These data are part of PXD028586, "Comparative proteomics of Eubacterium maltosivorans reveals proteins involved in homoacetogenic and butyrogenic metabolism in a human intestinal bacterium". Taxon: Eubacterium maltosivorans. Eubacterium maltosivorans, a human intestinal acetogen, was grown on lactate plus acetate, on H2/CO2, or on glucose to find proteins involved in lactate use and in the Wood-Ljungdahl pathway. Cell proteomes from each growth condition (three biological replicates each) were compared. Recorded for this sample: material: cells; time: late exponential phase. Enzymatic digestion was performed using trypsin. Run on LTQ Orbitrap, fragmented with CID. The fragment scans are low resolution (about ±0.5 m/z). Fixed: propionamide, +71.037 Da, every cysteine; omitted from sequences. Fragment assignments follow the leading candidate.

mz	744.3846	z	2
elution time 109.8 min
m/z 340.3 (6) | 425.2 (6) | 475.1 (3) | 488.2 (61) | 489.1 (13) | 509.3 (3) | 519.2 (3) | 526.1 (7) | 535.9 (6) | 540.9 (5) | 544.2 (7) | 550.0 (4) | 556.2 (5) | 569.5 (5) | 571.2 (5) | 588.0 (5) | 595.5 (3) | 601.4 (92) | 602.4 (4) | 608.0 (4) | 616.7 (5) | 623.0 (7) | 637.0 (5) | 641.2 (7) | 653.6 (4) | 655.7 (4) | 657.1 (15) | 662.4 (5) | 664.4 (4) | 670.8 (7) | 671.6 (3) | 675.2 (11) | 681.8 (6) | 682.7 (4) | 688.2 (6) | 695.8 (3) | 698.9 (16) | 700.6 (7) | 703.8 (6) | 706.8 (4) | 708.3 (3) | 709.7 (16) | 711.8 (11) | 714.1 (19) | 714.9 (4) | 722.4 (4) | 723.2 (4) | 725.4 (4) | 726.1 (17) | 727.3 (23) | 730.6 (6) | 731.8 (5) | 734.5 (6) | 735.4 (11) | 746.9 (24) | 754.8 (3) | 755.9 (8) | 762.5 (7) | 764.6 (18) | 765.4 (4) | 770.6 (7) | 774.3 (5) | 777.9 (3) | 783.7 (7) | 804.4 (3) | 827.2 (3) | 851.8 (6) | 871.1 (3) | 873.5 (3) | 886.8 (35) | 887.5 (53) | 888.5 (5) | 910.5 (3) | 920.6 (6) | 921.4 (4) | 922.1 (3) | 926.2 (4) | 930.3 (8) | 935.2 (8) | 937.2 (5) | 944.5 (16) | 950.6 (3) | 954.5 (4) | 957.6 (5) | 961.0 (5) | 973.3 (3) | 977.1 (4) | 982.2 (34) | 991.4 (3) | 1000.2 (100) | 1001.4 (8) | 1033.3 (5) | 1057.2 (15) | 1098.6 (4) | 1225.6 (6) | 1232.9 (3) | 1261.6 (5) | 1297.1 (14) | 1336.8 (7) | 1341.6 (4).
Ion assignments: 488.2 is y4; 601.4 is y5; 714.1 is y6; 944.5 is y8; 544.2 is b5; 675.2 is b6; 774.3 is b7; 887.5 is b8; 657.1 is b6-H2O; 735.4 is precursor-H2O++; 489.1 is y4 isotope; 602.4 is y5 isotope; 888.5 is b8 isotope
Likeliest peptide: ESDVIMVLLPDEK
Estimated probability: 0.99
Could also be: nothing close
Modified residues: none
Monoisotopic mass: 1486.7589 Da
Bonds covered: 5 of 12
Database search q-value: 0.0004
Protein: Ketol-acid reductoisomerase (NADP(+)) (ilvC, A0A4P9C686)
Position in protein: 73-85
Precursor neutral mass: 1486.755 Da
Order not fixed by the main ion series: E1-I5, P10-K13